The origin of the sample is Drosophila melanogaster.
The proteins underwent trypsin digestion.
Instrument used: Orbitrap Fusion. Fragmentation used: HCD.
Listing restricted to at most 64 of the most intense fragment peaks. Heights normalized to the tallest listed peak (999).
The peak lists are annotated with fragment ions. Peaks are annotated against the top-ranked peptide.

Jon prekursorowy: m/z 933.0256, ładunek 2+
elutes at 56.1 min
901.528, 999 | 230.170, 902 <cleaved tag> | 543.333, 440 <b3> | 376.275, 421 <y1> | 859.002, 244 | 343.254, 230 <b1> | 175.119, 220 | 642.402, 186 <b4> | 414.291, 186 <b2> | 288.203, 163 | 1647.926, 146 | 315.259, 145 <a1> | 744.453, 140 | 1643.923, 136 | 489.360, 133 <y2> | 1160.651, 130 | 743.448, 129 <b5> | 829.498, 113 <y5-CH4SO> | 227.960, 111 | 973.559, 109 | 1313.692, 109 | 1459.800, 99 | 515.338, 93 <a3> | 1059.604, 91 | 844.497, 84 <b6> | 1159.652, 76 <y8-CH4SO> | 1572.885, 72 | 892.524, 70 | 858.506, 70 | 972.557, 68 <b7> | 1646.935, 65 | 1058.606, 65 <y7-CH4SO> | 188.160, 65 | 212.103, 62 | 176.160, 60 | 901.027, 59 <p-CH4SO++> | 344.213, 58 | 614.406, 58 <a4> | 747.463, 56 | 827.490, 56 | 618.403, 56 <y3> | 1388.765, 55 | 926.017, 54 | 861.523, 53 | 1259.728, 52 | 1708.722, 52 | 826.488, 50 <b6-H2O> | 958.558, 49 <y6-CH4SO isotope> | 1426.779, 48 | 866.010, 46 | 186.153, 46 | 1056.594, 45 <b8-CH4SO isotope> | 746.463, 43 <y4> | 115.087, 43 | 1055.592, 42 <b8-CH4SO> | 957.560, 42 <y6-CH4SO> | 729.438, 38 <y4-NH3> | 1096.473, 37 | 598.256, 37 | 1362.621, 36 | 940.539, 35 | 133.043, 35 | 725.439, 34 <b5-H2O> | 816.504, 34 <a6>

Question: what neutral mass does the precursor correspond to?
The expression (m/z − 1.00728) × 2 evaluates to 1864.037 Da.

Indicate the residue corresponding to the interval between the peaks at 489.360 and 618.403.
Observed difference: 129.043. Matching residue: glutamate (E). Residue mass: 129.043.

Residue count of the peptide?
12 residues long.

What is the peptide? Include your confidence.
[TMT6plex]-LAEVTTQM[Oxidation]QEIK[TMT6plex], probability 0.99

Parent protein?
Myosin heavy chain, non-muscle (zip, Q99323), residues 1450 to 1461 (shared; other genes: 1).

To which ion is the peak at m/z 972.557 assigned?
The signal at m/z 972.557 corresponds to b7, namely the first 7 residues (LAEVTTQ), charge 1+.